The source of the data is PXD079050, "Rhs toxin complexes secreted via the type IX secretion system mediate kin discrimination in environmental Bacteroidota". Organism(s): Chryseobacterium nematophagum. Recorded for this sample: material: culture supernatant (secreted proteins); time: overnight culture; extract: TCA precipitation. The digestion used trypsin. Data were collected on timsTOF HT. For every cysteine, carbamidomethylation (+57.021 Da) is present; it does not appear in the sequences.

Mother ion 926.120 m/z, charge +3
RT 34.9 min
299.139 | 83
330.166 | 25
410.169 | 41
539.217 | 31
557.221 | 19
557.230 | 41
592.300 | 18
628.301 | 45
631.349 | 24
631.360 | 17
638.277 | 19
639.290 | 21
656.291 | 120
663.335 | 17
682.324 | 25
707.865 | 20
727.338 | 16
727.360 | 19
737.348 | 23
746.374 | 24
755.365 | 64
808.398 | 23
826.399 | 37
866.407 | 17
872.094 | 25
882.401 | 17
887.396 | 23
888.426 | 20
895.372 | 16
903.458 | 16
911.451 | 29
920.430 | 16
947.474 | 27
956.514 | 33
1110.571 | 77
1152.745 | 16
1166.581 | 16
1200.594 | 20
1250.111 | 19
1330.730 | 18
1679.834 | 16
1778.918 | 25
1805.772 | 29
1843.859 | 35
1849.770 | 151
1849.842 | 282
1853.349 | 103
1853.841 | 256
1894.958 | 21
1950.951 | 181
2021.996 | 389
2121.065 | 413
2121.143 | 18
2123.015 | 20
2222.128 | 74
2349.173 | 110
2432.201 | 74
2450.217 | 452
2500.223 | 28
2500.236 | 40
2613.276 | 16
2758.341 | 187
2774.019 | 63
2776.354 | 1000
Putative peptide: YYTEVVAGDNHLITDEPIDKGGQNK
Confidence: confident, 99%
Not ruled out: none
PTMs: none
Formula: C121H186N32O43
Theoretical neutral mass: 2775.3352 Da
Matched intensity: 67%
Backbone bonds with an ion: 14 of 24
Source protein: OsmC family peroxiredoxin (D1632_15315, A0A3M7LA79)
Protein positions: 14-38
Neutral mass: 2775.338 Da
Annotation: 299.139 = a2, 330.166 = TEV internal, 410.169 = b3-H2O, 539.217 = b4-H2O, 557.221 = b4, 628.301 = a5, 631.349 = y6, 638.277 = b5-H2O, 656.291 = b5, 707.865 = y13++, 737.348 = b6-H2O, 746.374 = y7, 755.365 = b6, 808.398 = b7-H2O, 826.399 = b7, 920.430 = precursor-NH3+++, 947.474 = y17++, 956.514 = y9, 1110.571 = y21++, 1166.581 = y22-NH3++, 1200.594 = y11, 1250.111 = b23-NH3++, 1778.918 = y16, 1950.951 = y18, 2021.996 = y19, 2121.065 = y20, 2349.173 = y22, 2432.201 = y23-H2O, 2450.217 = y23, 2613.276 = y24, 2776.354 = precursor